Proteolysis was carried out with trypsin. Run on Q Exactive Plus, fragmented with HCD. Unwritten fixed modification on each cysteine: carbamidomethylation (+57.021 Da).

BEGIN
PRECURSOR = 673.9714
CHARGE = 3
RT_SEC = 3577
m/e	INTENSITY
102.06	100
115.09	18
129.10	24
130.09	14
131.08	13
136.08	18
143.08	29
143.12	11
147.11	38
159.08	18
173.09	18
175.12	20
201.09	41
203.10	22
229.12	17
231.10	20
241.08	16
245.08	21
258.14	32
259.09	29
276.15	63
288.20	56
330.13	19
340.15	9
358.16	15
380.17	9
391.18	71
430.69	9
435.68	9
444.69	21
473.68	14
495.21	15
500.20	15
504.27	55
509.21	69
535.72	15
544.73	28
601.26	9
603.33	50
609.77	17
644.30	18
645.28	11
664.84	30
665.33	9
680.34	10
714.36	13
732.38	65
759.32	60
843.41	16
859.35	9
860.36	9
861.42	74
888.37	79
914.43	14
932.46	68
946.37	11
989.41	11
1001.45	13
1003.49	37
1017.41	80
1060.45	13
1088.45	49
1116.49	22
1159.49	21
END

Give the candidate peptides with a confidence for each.
ASAREEDEEAAEEVIDEK (high)

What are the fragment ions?
102.06 imm E; 115.09 internal AA-CO; 129.10 y1-H2O; 130.09 y1-NH3; 131.08 a2; 143.08 internal AA; 147.11 y1; 159.08 b2; 173.09 internal EA-CO; 201.09 internal EA; 229.12 internal EV; 231.10 internal EE-CO; 241.08 internal EE-H2O; 245.08 internal ED; 258.14 y2-H2O; 259.09 internal EE; 276.15 y2; 330.13 internal EEA; 340.15 internal EEV-H2O; 358.16 internal EEV; 380.17 b7++; 391.18 y3; 435.68 b8-H2O++; 444.69 b8++; 500.20 b9-H2O++; 504.27 y4; 509.21 b9++; 535.72 b10-H2O++; 544.73 b10++; 603.33 y5; 644.30 b6; 714.36 y6-H2O; 732.38 y6; 759.32 b7; 843.41 y7-H2O; 861.42 y7; 888.37 b8; 932.46 y8; 989.41 a9; 1003.49 y9; 1017.41 b9; 1060.45 a10; 1088.45 b10; 1159.49 b11

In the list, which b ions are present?
b2, b6, b7, b8, b9, b10 and b11.

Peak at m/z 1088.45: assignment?
The signal at m/z 1088.45 is annotated b10: the first 10 residues (ASAREEDEEA), charge 1+.